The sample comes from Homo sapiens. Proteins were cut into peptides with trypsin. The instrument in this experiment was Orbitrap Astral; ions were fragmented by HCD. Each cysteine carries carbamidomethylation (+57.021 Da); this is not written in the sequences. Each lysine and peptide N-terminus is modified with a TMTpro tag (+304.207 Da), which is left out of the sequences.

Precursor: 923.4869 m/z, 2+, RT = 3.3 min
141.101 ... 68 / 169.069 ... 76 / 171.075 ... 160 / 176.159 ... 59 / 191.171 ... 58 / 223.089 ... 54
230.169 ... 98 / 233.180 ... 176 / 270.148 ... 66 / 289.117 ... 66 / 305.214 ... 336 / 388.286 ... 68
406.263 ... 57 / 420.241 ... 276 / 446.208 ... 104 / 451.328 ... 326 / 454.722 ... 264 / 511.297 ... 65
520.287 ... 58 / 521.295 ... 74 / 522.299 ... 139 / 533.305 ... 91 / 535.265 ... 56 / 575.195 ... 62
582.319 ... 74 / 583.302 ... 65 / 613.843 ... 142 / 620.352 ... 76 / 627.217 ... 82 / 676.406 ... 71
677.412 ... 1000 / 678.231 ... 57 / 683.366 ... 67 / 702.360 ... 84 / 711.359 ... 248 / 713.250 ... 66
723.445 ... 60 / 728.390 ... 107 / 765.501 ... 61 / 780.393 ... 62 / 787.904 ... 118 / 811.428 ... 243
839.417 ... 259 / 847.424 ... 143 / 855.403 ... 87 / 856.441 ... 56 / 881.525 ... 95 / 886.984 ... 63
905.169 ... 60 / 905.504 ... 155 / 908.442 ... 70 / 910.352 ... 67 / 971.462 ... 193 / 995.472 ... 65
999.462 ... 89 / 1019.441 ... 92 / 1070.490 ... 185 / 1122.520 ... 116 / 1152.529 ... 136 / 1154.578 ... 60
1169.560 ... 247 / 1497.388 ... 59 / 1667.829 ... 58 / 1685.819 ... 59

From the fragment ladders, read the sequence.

Precursor: m/z 923.4869; charge: 2+; neutral mass: 1844.959 Da.

b ladder from the N-terminus, baseline proton = 1.007:
b1 420.241: +419.234 = D with the terminal +304.21
b2 583.302: +163.061 = Y
b3 711.359: +128.057 = Q
b4 839.417: +128.058 = Q
b5 999.462: +160.045 = C(+57.02)
b6 1070.490: +71.028 = A
b7 1169.560: +99.070 = V
(MH+ - H2O) less the final b ion: 658.40 = an open gap

Partial sequence: DYQQCAV{658.40}.

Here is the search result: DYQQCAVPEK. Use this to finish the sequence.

- PEK(+304.21): calculated 658.397, observed 658.40
The whole peptide comes to 1844.959 Da, against 1844.959 measured.

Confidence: firm, 99%
Fragment matches: 305.214 = intact tag, 420.241 = b1, 451.328 = y1, 583.302 = b2, 677.412 = y3, 683.366 = a3, 711.359 = b3, 811.428 = a4, 839.417 = b4, 971.462 = a5, 999.462 = b5, 1070.490 = b6, 1152.529 = b7-17, 1169.560 = b7